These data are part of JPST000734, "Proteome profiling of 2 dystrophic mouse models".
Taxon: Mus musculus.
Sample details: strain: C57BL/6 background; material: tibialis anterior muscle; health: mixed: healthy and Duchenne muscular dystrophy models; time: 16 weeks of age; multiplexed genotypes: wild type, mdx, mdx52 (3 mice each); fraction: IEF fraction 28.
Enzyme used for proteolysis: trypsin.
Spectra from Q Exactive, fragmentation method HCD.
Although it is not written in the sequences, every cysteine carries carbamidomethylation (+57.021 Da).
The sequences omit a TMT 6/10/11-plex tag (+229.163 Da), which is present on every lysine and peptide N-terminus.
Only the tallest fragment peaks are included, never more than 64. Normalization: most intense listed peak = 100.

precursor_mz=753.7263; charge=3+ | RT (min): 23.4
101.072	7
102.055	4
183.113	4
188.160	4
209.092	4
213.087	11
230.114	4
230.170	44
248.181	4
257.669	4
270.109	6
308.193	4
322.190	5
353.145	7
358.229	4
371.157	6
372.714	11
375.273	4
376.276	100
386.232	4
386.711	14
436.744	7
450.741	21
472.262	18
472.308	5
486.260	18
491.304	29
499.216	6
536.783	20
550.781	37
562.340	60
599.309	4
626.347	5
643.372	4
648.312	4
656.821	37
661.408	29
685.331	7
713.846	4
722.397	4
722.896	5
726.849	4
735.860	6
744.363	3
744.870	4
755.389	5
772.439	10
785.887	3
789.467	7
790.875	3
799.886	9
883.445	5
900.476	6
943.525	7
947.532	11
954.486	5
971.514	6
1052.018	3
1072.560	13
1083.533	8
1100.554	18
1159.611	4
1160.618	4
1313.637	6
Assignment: AFRGQGSEPAAITGGQVGPET
Confidence: possible
Next best: none in contention
Observed mass: 2258.157 Da
Peak labels:
101.072	7 [imm. Q]
102.055	4 [y1-H2O]
183.113	4 [unknown]
188.160	4 [unknown]
209.092	4 [unknown]
213.087	11 [unknown]
230.114	4 [unknown]
230.170	44 [unknown]
248.181	4 [unknown]
257.669	4 [unknown]
270.109	6 [unknown]
308.193	4 [unknown]
322.190	5 [unknown]
353.145	7 [unknown]
358.229	4 [unknown]
371.157	6 [unknown]
372.714	11 [unknown]
375.273	4 [unknown]
376.276	100 [unknown]
386.232	4 [b5-H2O^2]
386.711	14 [unknown]
436.744	7 [unknown]
450.741	21 [unknown]
472.262	18 [unknown]
472.308	5 [unknown]
486.260	18 [unknown]
491.304	29 [unknown]
499.216	6 [unknown]
536.783	20 [unknown]
550.781	37 [unknown]
562.340	60 [unknown]
599.309	4 [unknown]
626.347	5 [unknown]
643.372	4 [unknown]
648.312	4 [unknown]
656.821	37 [unknown]
661.408	29 [b4]
685.331	7 [unknown]
713.846	4 [unknown]
722.397	4 [unknown]
722.896	5 [unknown]
726.849	4 [unknown]
735.860	6 [unknown]
744.363	3 [y8]
744.870	4 [unknown]
755.389	5 [unknown]
772.439	10 [b5-NH3]
785.887	3 [unknown]
789.467	7 [b5]
790.875	3 [unknown]
799.886	9 [unknown]
883.445	5 [unknown]
900.476	6 [unknown]
943.525	7 [unknown]
947.532	11 [unknown]
954.486	5 [unknown]
971.514	6 [unknown]
1052.018	3 [unknown]
1072.560	13 [unknown]
1083.533	8 [y12-NH3]
1100.554	18 [unknown]
1159.611	4 [b9]
1160.618	4 [b9 M+1]
1313.637	6 [unknown]